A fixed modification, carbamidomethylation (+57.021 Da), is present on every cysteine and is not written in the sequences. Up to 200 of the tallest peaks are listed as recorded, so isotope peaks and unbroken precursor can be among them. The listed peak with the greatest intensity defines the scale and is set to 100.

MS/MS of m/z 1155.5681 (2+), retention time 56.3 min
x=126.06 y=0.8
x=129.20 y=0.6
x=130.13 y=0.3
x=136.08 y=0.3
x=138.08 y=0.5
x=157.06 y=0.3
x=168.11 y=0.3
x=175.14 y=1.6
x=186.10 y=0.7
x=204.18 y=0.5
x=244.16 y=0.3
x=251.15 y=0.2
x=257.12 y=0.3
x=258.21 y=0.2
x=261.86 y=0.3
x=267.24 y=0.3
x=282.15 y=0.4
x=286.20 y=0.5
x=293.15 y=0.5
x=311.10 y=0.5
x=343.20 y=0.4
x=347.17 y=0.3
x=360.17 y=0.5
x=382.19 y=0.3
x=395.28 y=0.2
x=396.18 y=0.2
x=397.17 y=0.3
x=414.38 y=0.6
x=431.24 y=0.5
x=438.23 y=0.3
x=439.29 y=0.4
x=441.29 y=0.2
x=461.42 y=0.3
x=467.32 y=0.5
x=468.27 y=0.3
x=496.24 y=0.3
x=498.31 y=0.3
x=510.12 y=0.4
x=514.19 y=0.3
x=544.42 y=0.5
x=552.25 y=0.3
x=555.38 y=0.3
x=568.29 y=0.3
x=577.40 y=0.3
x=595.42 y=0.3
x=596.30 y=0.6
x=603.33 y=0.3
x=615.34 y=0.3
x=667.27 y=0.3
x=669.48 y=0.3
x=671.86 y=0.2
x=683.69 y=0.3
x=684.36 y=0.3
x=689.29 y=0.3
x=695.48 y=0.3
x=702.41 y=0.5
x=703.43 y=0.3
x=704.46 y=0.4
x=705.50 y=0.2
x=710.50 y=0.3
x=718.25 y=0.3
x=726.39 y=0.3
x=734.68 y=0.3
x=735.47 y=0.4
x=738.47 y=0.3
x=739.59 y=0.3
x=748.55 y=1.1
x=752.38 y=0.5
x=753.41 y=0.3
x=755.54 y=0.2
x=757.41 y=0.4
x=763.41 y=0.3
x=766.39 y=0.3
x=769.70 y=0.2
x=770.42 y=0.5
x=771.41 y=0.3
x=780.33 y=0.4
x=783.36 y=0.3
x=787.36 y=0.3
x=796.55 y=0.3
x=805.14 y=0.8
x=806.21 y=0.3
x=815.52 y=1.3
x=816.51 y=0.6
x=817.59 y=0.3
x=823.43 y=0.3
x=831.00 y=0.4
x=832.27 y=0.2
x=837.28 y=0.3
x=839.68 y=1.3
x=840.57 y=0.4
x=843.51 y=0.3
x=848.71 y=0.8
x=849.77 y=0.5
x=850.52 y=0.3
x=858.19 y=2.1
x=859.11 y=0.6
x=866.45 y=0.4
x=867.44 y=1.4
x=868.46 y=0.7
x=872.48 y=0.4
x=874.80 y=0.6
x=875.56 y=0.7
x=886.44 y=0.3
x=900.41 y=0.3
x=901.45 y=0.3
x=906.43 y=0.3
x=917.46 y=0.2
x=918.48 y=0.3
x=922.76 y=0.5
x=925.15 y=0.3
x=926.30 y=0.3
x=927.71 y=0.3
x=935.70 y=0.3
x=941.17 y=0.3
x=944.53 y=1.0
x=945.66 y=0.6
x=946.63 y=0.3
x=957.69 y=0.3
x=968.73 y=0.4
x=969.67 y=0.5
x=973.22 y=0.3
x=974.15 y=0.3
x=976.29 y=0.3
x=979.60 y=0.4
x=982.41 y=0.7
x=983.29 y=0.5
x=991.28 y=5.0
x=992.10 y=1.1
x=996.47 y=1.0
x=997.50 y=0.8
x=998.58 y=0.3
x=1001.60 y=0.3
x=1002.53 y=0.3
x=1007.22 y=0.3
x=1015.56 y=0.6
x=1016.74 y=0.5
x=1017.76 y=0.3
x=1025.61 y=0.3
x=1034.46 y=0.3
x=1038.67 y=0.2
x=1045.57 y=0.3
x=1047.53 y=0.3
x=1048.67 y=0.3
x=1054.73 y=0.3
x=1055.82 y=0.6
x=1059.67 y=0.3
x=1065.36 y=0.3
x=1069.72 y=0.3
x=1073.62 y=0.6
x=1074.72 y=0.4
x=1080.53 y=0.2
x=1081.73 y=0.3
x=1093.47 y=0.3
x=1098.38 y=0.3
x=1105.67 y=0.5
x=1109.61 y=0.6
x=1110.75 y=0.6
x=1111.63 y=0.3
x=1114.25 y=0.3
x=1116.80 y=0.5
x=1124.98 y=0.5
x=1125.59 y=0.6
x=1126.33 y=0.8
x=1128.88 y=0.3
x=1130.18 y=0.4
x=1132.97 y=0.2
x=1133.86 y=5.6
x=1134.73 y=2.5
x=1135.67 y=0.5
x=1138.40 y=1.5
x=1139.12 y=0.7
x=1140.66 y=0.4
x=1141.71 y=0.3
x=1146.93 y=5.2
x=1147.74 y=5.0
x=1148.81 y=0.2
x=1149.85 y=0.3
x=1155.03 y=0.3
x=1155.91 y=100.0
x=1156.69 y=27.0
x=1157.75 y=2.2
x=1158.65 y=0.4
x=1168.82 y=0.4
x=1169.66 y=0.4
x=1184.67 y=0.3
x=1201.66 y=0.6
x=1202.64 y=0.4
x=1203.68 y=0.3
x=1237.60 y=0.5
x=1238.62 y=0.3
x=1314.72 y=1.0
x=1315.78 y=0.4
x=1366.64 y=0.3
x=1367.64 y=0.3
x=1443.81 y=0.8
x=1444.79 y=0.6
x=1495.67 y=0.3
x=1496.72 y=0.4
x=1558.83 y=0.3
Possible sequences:
  TVEHERDELQEELSALAGQR, probability 99%
Precursor mass error: -1.3 ppm
Intensity explained: 16%
Cleavages seen: 17 of 19
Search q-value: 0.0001
Taxon: Exaiptasia diaphana
Stretches of unproven order: T1-V2, G18-Q19
Peak labels: prec-H2O++ (1146.93) | y17++ (991.28) | y15++ (858.19) | y1 (175.14) | b7 (867.44) | y8 (815.52) | b12++ (748.55) | y9 (944.53) | y12 (1314.72) | b8 (996.47) | b13++ (805.14) | y13 (1443.81) | b7 iso1 (868.46) | y8 iso1 (816.51) | b9 (1109.61) | y13 iso1 (1444.79) | y11 (1201.66) | y9 iso1 (945.66) | y18++ (1055.82) | b5 (596.30) | y10 (1073.62) | y16++ (922.76) | y3 (360.17) | b4 (467.32) | b6 (752.38) | y2-NH3 (286.20) | y5 (544.42) | b10 (1237.60) | y7 (702.41) | y4 (431.24) | y11 iso1 (1202.64) | y3-NH3 (343.20) | y12 iso1 (1315.78) | y10 iso1 (1074.72) | a4 (439.29) | b6-NH3 (735.47) | b10 iso1 (1238.62) | b11 (1366.64) | b11 iso1 (1367.64) | b12 (1495.67) | y6 (615.34) | y14 (1558.83) | a5 (568.29) | y11-NH3 (1184.67)

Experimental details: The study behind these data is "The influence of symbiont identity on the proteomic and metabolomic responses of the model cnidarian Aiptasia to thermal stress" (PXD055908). The analysed material came from Exaiptasia diaphana. Sample conditions: material: host tissue fraction (symbionts removed). The digestion used trypsin. Which instrument and fragmentation? Orbitrap Fusion Lumos and HCD. The fragment scans are low resolution (about ±0.5 m/z).